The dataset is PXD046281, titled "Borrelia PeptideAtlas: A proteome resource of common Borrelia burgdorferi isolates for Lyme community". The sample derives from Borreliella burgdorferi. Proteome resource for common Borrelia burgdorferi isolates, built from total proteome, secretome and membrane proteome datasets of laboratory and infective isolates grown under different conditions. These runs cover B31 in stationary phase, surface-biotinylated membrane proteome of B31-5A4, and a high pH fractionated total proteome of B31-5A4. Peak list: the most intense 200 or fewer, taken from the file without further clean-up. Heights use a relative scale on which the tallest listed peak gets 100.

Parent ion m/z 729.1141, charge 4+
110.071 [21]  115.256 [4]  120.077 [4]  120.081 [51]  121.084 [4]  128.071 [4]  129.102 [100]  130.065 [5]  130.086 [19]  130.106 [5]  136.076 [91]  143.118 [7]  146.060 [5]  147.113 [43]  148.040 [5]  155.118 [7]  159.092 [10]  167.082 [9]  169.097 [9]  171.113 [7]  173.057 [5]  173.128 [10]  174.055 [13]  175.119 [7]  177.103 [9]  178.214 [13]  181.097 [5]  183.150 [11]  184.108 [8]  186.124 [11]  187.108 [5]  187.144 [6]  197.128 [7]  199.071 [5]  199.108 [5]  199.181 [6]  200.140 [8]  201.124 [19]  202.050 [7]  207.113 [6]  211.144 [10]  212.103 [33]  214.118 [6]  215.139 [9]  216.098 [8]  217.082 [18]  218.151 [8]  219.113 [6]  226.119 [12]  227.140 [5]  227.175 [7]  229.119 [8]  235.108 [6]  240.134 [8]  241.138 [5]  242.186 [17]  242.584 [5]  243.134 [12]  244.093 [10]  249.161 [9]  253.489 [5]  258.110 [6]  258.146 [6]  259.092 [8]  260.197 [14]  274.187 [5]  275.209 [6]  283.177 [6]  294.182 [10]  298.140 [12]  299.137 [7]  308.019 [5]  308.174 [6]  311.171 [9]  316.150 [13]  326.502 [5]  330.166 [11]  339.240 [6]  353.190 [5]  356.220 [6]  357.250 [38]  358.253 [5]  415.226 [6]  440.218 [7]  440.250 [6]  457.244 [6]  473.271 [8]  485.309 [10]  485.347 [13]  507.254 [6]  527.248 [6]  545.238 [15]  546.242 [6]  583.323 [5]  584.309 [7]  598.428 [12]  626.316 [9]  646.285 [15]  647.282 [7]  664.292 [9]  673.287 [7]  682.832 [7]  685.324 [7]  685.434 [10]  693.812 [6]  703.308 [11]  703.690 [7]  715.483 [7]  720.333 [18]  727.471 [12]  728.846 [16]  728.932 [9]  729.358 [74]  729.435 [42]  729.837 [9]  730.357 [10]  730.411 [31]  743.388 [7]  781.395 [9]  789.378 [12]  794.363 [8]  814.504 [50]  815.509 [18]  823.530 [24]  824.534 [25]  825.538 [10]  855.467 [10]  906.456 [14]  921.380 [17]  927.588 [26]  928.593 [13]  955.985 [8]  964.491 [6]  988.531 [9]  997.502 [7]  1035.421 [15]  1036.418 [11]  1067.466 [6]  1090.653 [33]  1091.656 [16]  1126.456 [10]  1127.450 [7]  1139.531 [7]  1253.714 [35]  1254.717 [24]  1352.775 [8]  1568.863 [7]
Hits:
- N[Deamidated]DKW[Oxidation]TGW[Oxidation]NPNVSEVYYLSELKPIK - medium, 80%
- NDKW[Oxidation]TGW[Oxidation]N[Deamidated]PNVSEVYYLSELKPIK - very low, 15%
Measured neutral mass: 2912.427 Da
Peak identities for the leading candidate: 129.102: y1-H2O; 130.086: y1-NH3; 130.106: y1-H2O 13C; 136.076: Y immonium; 147.113: y1; 159.092: W immonium; 242.186: y2-H2O; 260.197: y2; 298.140: internal VSE-H2O; 311.171: internal PNV; 316.150: internal VSE; 330.166: internal LSE; 339.240: y3-H2O; 357.250: y3; 358.253: y3 13C; 440.218: internal YYL; 485.347: y4; 527.248: internal YYLS; 598.428: y5; 626.316: internal PNVSEV; 664.292: b11-H2O(2+); 673.287: b11(2+); 727.471: y6; 814.504: y7; 815.509: y7 13C; 921.380: b7; 927.588: y8; 928.593: y8 13C; 988.531: y17-NH3(2+); 1035.421: b8; 1036.418: b8 13C; 1090.653: y9; 1091.656: y9 13C; 1253.714: y10; 1254.717: y10 13C; 1352.775: y11; 1568.863: y13